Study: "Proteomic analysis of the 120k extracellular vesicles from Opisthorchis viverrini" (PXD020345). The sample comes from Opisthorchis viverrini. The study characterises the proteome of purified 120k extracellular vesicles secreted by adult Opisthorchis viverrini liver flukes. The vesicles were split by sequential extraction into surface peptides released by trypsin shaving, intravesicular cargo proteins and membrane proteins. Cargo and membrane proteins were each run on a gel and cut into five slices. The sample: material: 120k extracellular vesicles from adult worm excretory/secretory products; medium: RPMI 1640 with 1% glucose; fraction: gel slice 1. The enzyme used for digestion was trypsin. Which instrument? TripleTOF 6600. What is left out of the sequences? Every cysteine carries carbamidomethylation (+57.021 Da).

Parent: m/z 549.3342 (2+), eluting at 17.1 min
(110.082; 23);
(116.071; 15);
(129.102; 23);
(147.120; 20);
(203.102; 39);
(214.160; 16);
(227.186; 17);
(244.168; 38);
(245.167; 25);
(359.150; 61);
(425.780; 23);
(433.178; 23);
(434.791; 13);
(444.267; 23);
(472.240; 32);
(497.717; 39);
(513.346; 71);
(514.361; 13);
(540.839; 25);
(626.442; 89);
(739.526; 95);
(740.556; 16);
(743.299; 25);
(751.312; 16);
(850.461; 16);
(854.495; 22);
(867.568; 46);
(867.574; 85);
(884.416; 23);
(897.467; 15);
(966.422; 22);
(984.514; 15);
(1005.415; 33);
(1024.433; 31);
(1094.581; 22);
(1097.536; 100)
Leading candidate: TEQIIIRPK
Estimated probability: 98%
Could also be: none
PTMs: none
Explained intensity: 48%
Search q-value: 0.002
Protein's organism: Opisthorchis viverrini
Neutral mass: 1096.654 Da
Residues whose order the peaks leave open: T1-E2, I6-R7, P8-K9
Fragment matches: y2 244.168, y4 513.346, y5 626.442, y6 739.526, y7 867.574, b3 359.150, b4 472.240, b7 854.495, y1-18 129.102, y7-17^2 425.780, a2 203.102